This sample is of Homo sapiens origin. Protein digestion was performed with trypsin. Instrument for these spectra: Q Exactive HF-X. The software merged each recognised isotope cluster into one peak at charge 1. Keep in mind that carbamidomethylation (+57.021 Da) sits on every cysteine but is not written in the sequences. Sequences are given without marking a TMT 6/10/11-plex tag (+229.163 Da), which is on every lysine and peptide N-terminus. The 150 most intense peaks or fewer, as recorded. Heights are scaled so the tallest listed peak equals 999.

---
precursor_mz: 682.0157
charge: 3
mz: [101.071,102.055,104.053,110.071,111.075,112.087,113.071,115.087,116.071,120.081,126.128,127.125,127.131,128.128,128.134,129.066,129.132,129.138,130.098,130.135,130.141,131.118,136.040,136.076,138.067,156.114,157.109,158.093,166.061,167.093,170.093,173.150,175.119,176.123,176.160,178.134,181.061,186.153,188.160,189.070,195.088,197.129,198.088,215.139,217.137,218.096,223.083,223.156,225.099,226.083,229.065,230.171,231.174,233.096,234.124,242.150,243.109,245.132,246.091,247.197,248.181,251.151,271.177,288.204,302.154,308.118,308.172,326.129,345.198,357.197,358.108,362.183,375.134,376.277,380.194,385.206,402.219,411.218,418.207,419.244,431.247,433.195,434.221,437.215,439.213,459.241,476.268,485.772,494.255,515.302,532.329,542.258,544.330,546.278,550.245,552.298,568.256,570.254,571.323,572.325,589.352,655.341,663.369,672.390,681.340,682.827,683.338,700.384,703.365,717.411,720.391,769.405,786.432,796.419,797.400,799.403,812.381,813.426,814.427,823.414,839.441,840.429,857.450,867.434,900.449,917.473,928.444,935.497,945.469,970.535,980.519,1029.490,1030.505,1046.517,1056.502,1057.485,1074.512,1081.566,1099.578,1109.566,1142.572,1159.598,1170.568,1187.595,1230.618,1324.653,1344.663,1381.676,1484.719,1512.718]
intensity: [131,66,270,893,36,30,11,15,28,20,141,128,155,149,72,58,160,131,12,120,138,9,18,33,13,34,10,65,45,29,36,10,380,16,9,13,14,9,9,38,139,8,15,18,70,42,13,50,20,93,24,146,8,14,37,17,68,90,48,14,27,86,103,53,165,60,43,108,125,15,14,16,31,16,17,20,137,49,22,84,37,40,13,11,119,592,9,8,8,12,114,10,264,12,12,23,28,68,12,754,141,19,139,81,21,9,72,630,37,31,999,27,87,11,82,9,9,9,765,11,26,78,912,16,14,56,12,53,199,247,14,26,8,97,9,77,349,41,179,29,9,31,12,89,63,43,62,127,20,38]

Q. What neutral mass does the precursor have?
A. 2043.025 Da, obtained as 3 × (m/z − 1.00728).

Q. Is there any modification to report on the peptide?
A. No, there is none to report.

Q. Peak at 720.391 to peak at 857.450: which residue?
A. The observed gap, 137.059, agrees with the residue mass of histidine (H), 137.059.

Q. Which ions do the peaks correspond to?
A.
- 175.119: y1 +R
- 288.204: y2 +L
- 419.244: y3 +M
- 532.329: y4 +I
- 663.369: y5 +M
- 720.391: y6 +G
- 857.450: y7 +H
- 970.535: y8 +L
- 485.772: y8++
- 1099.578: y9 +E
- 1230.618: y10 +M
- 1344.663: y11 +N
- 345.198: b1 +D
- 402.219: b2 +G
- 459.241: b3 +G
- 572.325: b4 +L
- 700.384: b5 +Q
- 814.427: b6 +N
- 945.469: b7 +M
- 1074.512: b8 +E
- 1187.595: b9 +L
- 1324.653: b10 +H
- 1381.676: b11 +G
- 1512.718: b12 +M
- 157.109: y1-H2O
- 158.093: y1-NH3
- 271.177: y2-NH3
- 515.302: y4-NH3
- 703.365: y6-NH3
- 840.429: y7-NH3
- 1081.566: y9-H2O
- 796.419: b6-H2O
- 797.400: b6-NH3
- 928.444: b7-NH3
- 1056.502: b8-H2O
- 1057.485: b8-NH3
- 1170.568: b9-NH3
- 431.247: a3
- 544.330: a4
- 672.390: a5
- 786.432: a6
- 917.473: a7
- 1046.517: a8
- 1159.598: a9
- 1484.719: a12
- 167.093: internal HG-CO
- 189.070: internal GM
- 195.088: internal HG
- 217.137: internal MI-CO
- 218.096: internal NM-CO
- 223.156: internal LH-CO
- 242.150: internal LQ
- 243.109: internal QN
- 245.132: internal MI
- 246.091: internal NM
- 251.151: internal LH
- 302.154: internal GMI
- 308.172: internal LHG
- 326.129: internal HGM
- 362.183: internal ELH-H2O
- 375.134: internal NME
- 380.194: internal ELH
- 433.195: internal GMIM
- 437.215: internal ELHG
- 439.213: internal LHGM
- 101.071: immonium Q
- 102.055: immonium E
- 104.053: immonium M
- 110.071: immonium H
- 112.087: immonium R-NH3
- 230.171: tag ion
- 126.128: tag reporter
- 127.125: tag reporter
- 127.131: tag reporter
- 128.128: tag reporter
- 128.134: tag reporter
- 129.132: tag reporter
- 129.138: tag reporter
- 130.135: tag reporter
- 130.141: tag reporter
- 111.075: immonium H iso1
- 176.123: y1 iso1
- 231.174: tag ion iso1

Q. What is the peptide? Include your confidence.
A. DGGLQNMELHGMIMLR (prob. 0.99)

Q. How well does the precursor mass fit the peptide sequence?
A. The calculated value is m/z 682.0162, and the resulting error is -0.7 ppm.

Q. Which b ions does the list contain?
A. b1, b2, b3, b4, b5, b6, b7, b8, b9, b10, b11 and b12.

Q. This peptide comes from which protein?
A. Coatomer subunit delta (ARCN1, P48444), residues 289 to 304.